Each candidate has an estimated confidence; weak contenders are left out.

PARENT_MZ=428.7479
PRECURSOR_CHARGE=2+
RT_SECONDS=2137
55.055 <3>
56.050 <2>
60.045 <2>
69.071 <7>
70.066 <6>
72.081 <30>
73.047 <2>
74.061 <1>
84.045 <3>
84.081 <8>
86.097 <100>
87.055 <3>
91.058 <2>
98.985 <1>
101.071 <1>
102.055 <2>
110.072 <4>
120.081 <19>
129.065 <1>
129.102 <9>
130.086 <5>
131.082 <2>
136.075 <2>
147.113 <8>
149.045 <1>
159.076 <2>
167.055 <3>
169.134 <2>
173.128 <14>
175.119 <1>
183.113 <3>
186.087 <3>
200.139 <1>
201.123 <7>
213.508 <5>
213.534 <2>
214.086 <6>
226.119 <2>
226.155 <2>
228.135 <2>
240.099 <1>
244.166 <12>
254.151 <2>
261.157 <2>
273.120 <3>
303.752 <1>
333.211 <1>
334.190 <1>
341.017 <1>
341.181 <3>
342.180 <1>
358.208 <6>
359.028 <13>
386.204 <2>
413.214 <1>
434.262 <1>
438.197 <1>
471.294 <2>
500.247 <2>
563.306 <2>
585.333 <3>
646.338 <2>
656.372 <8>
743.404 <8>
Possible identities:
  ISANLNPK | 0.99
Molecular formula: C37H65N11O12 | Calculated mass: 855.4814 Da | Error: -0.2 ppm | Intensity explained: 63% | Cleavages seen: 7 of 7 | From protein: DedA/Tvp38 family (DedA) (FTRO_0013500, A0A3F3HDL7) | Precursor neutral mass: 855.481 Da
Peak annotations:
ion	m/z
imm(L/I)	86.097
a2	173.128
y2	244.166
y1-H2O	129.102
y7	743.404
imm(K-NH3)	84.081
y1	147.113
y6	656.372
b2	201.123
imm(P)	70.066
y3	358.208
y1-NH3	130.086
imm(N)	87.055
y5	585.333
y3-NH3	341.181
b2-H2O	183.113
internal SAN	273.120
internal AN	186.087
b4	386.204
y2-H2O	226.155
internal NL	228.135
y4	471.294
imm(S)	60.045
internal SA-CO	131.082
internal SA	159.076
b3-H2O	254.151
internal ANLN	413.214
internal NL-CO	200.139

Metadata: The sample was taken from Fructobacillus tropaeoli. Recorded for this sample: strain: CRL 2034; material: cell-free extract; medium: MRSf; time: 24 h growth; extract: size-exclusion chromatography selenium peak fraction, trypsin digest. The digest was prepared with trypsin. Spectra from Q Exactive HF, fragmentation method HCD.